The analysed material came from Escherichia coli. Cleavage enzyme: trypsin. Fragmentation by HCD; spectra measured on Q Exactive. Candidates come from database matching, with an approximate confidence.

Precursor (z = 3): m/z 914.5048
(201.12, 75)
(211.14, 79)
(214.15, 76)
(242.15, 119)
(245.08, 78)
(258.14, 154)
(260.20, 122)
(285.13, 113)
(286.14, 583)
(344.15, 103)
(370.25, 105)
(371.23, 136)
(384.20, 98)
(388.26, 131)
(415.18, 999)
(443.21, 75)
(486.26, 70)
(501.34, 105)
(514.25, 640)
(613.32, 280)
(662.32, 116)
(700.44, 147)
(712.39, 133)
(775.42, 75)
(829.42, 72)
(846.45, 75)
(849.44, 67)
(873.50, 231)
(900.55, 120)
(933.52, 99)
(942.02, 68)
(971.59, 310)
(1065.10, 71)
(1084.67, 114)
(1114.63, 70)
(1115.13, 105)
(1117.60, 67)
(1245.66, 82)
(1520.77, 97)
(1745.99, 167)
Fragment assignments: 260.20 (y2 +LK) | 388.26 (y3 +Q) | 501.34 (y4 +I) | 700.44 (y6 +AQ) | 900.55 (y8 +SI) | 971.59 (y9 +A) | 1084.67 (y10 +I) | 1745.99 (y16) | 873.50 (y16++) | 942.02 (y17++ +H) | 1065.10 (y19++ +VF) | 1114.63 (y20++ +V) | 286.14 (b2 +[+57.0215]-ID) | 415.18 (b3 +E) | 514.25 (b4 +V) | 613.32 (b5 +V) | 712.39 (b6 +V) | 1520.77 (b13) | 829.42 (b14++ +H) | 370.25 (y3-H2O) | 371.23 (y3-NH3) | 933.52 (y17-NH3++) | 1245.66 (b11-H2O) | 258.14 (a2) | 486.26 (a4) | 201.12 (int SI) | 211.14 (int PL) | 214.15 (int QI-CO) | 242.15 (int QI) | 245.08 (int DE) | 285.13 (int FH) | 344.15 (int DEV) | 384.20 (int VFH) | 443.21 (int DEVV) | 662.32 (int PLGEQH) | 1115.13 (y20++ M+1)
Peptide: [+57.0215]-IDEVVVFHPLGEQHIASIAQIQLK (favoured)
Precursor neutral mass: 2740.493 Da